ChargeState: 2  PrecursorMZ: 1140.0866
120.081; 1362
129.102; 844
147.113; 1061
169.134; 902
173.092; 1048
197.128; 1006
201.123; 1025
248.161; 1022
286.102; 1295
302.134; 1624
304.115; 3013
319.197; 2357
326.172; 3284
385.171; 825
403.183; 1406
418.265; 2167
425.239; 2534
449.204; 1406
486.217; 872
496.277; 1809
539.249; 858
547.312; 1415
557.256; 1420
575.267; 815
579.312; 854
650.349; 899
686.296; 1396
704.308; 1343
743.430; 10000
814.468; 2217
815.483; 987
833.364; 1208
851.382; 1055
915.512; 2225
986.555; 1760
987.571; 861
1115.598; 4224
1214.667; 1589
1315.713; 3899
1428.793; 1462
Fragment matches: 743.430 is y7, 1115.598 is y11, 1315.713 is y13, 326.172 is int PVE, 304.115 is b3, 425.239 is int PVEV, 319.197 is y3, 915.512 is y9, 814.468 is y8, 418.265 is y4, 496.277 is int PVEVA, 986.555 is y10, 302.134 is int SDV, 1214.667 is y12, 1428.793 is y14, 557.256 is b6-H2O, 547.312 is y5, 403.183 is b4, 449.204 is int TAEF, 686.296 is b7-H2O, 120.081 is immonium F, 704.308 is b7, 286.102 is b3-H2O, 833.364 is b8-H2O, 147.113 is y1, 851.382 is b8, 173.092 is int TA, 201.123 is int VT, 248.161 is y2, 197.128 is int PV, 169.134 is int PV-CO, 486.217 is b5-H2O, 129.102 is y1-H2O, 385.171 is b4-H2O, 575.267 is b6
Match: TSDVTAEFITVEATAPVEVATK
Estimated probability: 99%
Modified residues: none; Explained intensity: 94%; Backbone bonds with an ion: 17 of 21; Species: Spodoptera frugiperda; Observed mass: 2278.159 Da

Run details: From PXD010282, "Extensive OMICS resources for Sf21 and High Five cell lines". Organisms in this study: Spodoptera frugiperda and Trichoplusia ni. Sample conditions: strain: Sf21; material: cells; extract: tryptic peptides, high pH reversed-phase prefractionated; method: MaxQuant Andromeda peak list, HCD FTMS. Digest: trypsin. Fragments with a clear isotope pattern were recalculated as singly charged ions.